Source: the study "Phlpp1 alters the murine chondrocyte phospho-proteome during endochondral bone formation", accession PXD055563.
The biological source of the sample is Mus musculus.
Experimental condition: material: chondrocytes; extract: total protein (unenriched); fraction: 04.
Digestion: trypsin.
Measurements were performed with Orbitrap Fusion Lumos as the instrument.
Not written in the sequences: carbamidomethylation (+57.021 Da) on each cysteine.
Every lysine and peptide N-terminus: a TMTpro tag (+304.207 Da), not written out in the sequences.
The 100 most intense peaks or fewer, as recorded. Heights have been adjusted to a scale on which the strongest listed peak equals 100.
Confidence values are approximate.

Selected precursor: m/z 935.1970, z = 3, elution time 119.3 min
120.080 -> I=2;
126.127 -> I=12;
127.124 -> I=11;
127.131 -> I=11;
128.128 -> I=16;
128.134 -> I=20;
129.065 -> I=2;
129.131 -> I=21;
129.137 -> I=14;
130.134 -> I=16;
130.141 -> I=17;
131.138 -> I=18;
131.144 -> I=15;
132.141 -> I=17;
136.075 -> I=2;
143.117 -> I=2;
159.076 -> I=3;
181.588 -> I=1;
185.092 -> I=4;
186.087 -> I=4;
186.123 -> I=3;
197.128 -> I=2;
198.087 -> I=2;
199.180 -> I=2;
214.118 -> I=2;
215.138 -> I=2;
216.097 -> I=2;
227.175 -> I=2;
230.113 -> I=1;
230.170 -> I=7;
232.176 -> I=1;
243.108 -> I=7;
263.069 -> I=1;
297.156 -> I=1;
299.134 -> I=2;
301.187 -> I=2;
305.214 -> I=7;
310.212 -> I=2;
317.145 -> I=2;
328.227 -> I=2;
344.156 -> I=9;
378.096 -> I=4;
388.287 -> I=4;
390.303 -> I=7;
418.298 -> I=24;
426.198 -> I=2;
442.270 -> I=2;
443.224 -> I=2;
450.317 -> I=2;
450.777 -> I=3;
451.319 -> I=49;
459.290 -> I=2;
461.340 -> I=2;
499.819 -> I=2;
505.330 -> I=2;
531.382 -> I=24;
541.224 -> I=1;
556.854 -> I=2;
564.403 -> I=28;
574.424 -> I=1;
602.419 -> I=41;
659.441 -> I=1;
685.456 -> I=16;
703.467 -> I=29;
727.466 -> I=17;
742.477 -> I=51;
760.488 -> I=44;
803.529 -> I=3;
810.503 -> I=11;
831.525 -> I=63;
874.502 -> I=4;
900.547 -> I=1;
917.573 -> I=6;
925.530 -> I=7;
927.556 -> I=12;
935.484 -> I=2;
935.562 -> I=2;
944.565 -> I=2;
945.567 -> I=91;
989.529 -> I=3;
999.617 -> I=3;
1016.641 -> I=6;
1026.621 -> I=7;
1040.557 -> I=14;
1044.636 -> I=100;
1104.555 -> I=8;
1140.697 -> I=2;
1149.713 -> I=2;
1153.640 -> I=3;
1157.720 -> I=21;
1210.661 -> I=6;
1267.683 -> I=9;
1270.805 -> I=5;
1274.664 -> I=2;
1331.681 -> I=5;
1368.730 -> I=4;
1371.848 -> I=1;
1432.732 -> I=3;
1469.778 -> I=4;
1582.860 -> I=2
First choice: ILATGANVILTTGGIDDM(ox)YLK, probability 99%
Modifications: oxidation on M18
Theoretical neutral mass: 2802.5698 Da
Cleavages seen: 19 of 20
Assigned peaks:
y1: 451.32
y2: 564.40
y3: 727.47
y4: 874.50
y5: 989.53
y6: 1104.56
y8: 1274.66
y9: 1331.68
y10: 1432.73
b1: 418.30
b2: 531.38
b3: 602.42
b4: 703.47
b5: 760.49
b6: 831.53
b7: 945.57
b8: 1044.64
b9: 1157.72
b10: 1270.81
b11: 1371.85
y4-CH4SO: 810.50
y5-CH4SO: 925.53
y6-CH4SO: 1040.56
y7-CH4SO: 1153.64
y8-CH4SO: 1210.66
y9-CH4SO: 1267.68
y10-CH4SO: 1368.73
y11-CH4SO: 1469.78
y12-CH4SO: 1582.86
b4-H2O: 685.46
b5-H2O: 742.48
b7-H2O: 927.56
b8-H2O: 1026.62
b9-NH3: 1140.70
a1: 390.30
a3: 574.42
a6: 803.53
a7: 917.57
a8: 1016.64
GA internal: 129.07
TG internal: 159.08
AN internal: 186.09
NV-CO internal: 186.12
LT-H2O internal: 197.13
TGG-H2O internal: 198.09
IL-CO internal: 199.18
NV internal: 214.12
LT internal: 215.14
TGG internal: 216.10
IL internal: 227.18
ATG internal: 230.11
GAN internal: 243.11
DM(ox) internal: 263.07
TTGG internal: 317.15
TGAN internal: 344.16
DDM(ox) internal: 378.10
immonium Y: 136.08
whole tag: 305.21
reporter ion: 126.13
reporter ion: 127.12
reporter ion: 127.13
reporter ion: 128.13
reporter ion: 128.13
reporter ion: 129.13
reporter ion: 129.14
reporter ion: 130.13
reporter ion: 130.14
reporter ion: 131.14
reporter ion: 131.14
reporter ion: 132.14